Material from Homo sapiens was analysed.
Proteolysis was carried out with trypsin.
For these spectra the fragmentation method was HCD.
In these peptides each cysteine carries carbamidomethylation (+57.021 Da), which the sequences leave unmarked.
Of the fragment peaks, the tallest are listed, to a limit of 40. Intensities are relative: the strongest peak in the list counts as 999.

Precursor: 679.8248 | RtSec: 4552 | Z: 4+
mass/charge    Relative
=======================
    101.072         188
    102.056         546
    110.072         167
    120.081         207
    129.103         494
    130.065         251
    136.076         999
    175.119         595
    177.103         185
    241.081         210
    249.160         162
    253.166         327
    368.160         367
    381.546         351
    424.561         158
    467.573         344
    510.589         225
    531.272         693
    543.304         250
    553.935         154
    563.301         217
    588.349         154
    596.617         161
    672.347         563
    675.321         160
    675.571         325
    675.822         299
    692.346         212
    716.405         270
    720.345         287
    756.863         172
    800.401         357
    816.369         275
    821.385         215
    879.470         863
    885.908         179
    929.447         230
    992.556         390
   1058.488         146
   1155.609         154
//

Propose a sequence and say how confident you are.
LRSWEQEEEEEEVRAREPGMAR (99%)

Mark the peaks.
101.072 is Q immonium; 102.056 is E immonium; 175.119 is y1; 253.166 is b2-NH3; 381.546 is y10+++; 424.561 is y11+++; 467.573 is y12+++; 510.589 is y13+++; 531.272 is y5; 543.304 is b4; 563.301 is y10-NH3++; 596.617 is y15+++; 672.347 is b5; 675.321 is parent-H2O++++; 675.571 is parent-NH3++++; 675.822 is parent-NH3++++ isotope; 692.346 is y12-NH3++; 756.863 is y13-NH3++; 800.401 is b6; 816.369 is y20+++; 821.385 is y14-NH3++; 885.908 is y15-NH3++; 929.447 is b7; 1058.488 is b8
Likely co-fragmented peptide: GFYIYQEGVKR (2+, m/z 680.36): 368.160 is b3; 588.349 is y5; 716.405 is y6; 879.470 is y7; 992.556 is y8; 1155.609 is y9